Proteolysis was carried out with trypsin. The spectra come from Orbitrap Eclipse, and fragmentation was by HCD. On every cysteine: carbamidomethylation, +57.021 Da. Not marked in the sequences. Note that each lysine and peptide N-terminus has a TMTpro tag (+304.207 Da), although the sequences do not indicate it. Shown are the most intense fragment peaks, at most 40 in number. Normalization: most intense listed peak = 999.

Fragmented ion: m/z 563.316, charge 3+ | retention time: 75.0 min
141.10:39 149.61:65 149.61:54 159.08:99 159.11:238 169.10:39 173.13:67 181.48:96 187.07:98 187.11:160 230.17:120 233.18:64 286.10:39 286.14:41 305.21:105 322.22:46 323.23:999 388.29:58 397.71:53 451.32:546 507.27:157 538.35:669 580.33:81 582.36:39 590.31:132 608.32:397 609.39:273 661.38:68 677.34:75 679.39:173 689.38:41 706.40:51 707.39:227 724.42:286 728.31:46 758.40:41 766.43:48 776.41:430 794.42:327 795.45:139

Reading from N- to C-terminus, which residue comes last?
Lysine [K].

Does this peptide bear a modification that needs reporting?
Negative.

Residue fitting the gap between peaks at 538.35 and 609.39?
Observed difference: 71.04. Matching residue: alanine (A). Residue mass: 71.04.

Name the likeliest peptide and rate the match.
{"DSTVSVADASK": 0.99}

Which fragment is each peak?
m/z 159.08: int(AS)
m/z 159.11: int(VS-CO)
m/z 169.10: int(VS-H2O)
m/z 187.07: int(AD)
m/z 187.11: int(VS)
m/z 286.14: int(VAD)
m/z 305.21: whole tag
m/z 451.32: y1
m/z 507.27: b2
m/z 538.35: y2
m/z 580.33: a3
m/z 590.31: b3-H2O
m/z 608.32: b3
m/z 609.39: y3
m/z 679.39: a4
m/z 689.38: b4-H2O
m/z 706.40: y4-H2O
m/z 707.39: b4
m/z 724.42: y4
m/z 766.43: a5
m/z 776.41: b5-H2O
m/z 794.42: b5
m/z 795.45: y5

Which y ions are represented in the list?
y1, y2, y3, y4 and y5.